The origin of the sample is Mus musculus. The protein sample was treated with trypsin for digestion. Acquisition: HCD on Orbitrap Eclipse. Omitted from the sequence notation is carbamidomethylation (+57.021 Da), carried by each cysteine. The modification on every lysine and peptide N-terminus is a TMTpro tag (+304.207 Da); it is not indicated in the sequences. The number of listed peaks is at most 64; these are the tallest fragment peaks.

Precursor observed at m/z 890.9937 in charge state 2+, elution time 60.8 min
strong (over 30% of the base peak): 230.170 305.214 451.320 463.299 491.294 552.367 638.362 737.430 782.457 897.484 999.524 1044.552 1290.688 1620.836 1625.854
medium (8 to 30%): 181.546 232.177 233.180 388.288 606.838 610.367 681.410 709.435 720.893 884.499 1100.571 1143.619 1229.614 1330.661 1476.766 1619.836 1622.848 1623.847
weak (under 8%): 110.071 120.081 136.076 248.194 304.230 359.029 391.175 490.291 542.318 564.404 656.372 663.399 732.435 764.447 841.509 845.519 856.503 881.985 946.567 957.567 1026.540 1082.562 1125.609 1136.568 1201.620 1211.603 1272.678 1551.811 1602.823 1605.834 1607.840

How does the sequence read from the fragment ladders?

The precursor ion at m/z 890.9937 carries charge 2+, so its neutral mass is 1779.973 Da.

Reading from the C-terminal end, the y series starts at water plus a proton (19.018):
y1 451.320: +432.302 = K(+304.21)
y2 552.367: +101.047 = T
y3 681.410: +129.043 = E
y4 782.457: +101.047 = T
y5 897.484: +115.027 = D
y6 1044.552: +147.068 = F
y7 1143.619: +99.067 = V
y8 1290.688: +147.069 = F
MH+ exceeds the last y ion by 490.29, corresponding to W with the terminal +304.21

Here is the b series, read from the N-terminus and starting from a proton (1.007):
b1 491.294: +490.287 = W with the terminal +304.21
b2 638.362: +147.068 = F
b3 737.430: +99.068 = V
b4 884.499: +147.069 = F
b5 999.524: +115.025 = D
b6 1100.571: +101.047 = T
b7 1229.614: +129.043 = E
b8 1330.661: +101.047 = T
Delta mass, final b ion to full peptide (MH+ minus water): 432.31 = K(+304.21)

The matching peptide is WFVFDTETK; 1779.969 Da is its calculated mass.

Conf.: high
Fragment annotation: 451.320 = y1, 552.367 = y2, 681.410 = y3, 782.457 = y4, 897.484 = y5, 1044.552 = y6, 1143.619 = y7, 1290.688 = y8, 491.294 = b1, 638.362 = b2, 737.430 = b3, 884.499 = b4, 999.524 = b5, 1100.571 = b6, 1229.614 = b7, 1330.661 = b8, 663.399 = y3-H2O, 764.447 = y4-H2O, 1026.540 = y6-H2O, 1125.609 = y7-H2O, 1272.678 = y8-H2O, 1082.562 = b6-H2O, 1211.603 = b7-H2O, 463.299 = a1, 610.367 = a2, 709.435 = a3, 856.503 = a4, 1201.620 = a7, 881.985 = parent-H2O 2+, 120.081 = Imm-F, 305.214 = tag ion